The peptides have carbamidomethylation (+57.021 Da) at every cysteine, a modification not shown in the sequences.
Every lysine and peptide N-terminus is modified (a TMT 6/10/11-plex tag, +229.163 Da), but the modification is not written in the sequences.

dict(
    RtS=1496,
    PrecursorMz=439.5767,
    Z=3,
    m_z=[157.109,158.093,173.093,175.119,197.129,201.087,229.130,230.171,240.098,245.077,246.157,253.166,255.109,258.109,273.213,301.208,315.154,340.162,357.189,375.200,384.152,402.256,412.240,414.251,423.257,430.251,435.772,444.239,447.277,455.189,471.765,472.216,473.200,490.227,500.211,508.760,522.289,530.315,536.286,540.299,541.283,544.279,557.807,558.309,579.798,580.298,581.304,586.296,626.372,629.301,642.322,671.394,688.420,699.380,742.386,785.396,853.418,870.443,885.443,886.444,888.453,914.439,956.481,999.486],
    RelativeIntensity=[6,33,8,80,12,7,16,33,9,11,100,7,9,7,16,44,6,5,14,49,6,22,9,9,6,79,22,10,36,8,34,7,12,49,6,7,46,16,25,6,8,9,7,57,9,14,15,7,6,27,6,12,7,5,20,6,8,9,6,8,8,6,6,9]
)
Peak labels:
mz,ion
175.119,y1
246.157,y2
375.200,y3
490.227,y4
444.239,y7++
508.760,y8++
301.208,b1
430.251,b2
558.309,b3
671.394,b4
414.251,b5++
471.765,b6++
536.286,b7++
157.109,y1-H2O
158.093,y1-NH3
229.130,y2-NH3
357.189,y3-H2O
472.216,y4-H2O
473.200,y4-NH3
629.301,y5-NH3
315.154,y5-NH3++
742.386,y6-NH3
870.443,y7-NH3
999.486,y8-NH3
412.240,b2-H2O
540.299,b3-H2O
541.283,b3-NH3
273.213,a1
402.256,a2
530.315,a3
173.093,EA-CO internal
201.087,EA internal
240.098,EQ-H2O internal
245.077,DE internal
258.109,EQ internal
230.171,whole tag
Peptide: AEQLRDEAR
ID confidence: high
Molecular formula: C51[13C]4H94N17[15N]O19
Theoretical neutral mass: 1315.7047 Da
Mass error: +2.7 ppm
Protein match: Laminin subunit beta-2 (Lamb2, Q61292)
Position in protein: 1732-1740
Protein's organism: Mus musculus
Observed mass: 1315.708 Da
Order not fixed by the main ion series: none

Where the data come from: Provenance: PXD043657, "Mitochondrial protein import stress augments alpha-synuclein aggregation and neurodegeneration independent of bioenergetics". The sample analysed here came from Mus musculus. Sample conditions: material: spinal cord, Triton X-100 insoluble fraction; extract: 0.5% Triton X-100 insoluble fraction. The digestion used trypsin. These spectra were measured on Orbitrap Fusion Lumos.